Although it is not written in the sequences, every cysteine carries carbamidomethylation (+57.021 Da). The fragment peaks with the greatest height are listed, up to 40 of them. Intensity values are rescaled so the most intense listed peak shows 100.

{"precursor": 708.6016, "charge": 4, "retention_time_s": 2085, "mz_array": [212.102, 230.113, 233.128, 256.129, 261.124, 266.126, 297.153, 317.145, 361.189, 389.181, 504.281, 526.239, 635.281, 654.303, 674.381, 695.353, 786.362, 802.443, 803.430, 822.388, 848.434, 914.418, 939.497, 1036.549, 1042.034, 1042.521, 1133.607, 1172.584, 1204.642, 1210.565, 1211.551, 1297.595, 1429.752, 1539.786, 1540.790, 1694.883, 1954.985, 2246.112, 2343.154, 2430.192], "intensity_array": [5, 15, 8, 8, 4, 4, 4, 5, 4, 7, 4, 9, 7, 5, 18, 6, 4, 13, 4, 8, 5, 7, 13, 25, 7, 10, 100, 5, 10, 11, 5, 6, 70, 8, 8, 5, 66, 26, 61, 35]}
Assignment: ATTQSPYGAPYHQPQAPPHQGISIER
Est. probability: 99%
PTMs: none; Chemical formula: C125H187N37O39; Calculated monoisotopic mass: 2830.3787 Da; Share of listed intensity explained: 86%; Protein: CID domain-containing protein (SMACR_02403, A0A8S8ZCS4); Residues: 222-247; Taxon: Sordaria macrospora; Measured neutral mass: 2830.377 Da; Order not fixed by the main ion series: A1-Q4, G8-A9, P10-Y11, H12-Q13, P14-Q15, G21-I22, S23-R26
Annotated peaks:
m/z 212.102: int TQ-H2O
m/z 230.113: int TQ
m/z 233.128: int PY-CO
m/z 256.129: b3-H2O
m/z 261.124: int PY
m/z 266.126: int HQ
m/z 297.153: int PQA
m/z 317.145: int TQS
m/z 389.181: int PYGA
m/z 504.281: y4
m/z 526.239: int PYHQ
m/z 674.381: y6
m/z 802.443: y7
m/z 939.497: y8
m/z 1036.549: y9
m/z 1042.034: y19++
m/z 1133.607: y10
m/z 1204.642: y11
m/z 1429.752: y13
m/z 1539.786: y14-H2O
m/z 1540.790: y14-NH3
m/z 1694.883: y15
m/z 1954.985: y17
m/z 2246.112: y20
m/z 2343.154: y21
m/z 2430.192: y22

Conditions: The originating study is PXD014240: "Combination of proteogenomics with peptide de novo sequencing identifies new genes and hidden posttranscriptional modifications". The sample was taken from Sordaria macrospora. Conditions of this sample: strain: R19027 (wild type); genotype: wild type; genome: PRJNA391581; material: mycelium; time: 7 days; medium: BMM liquid medium; method: trypsin digestion, pH 8. Enzyme used for proteolysis: trypsin.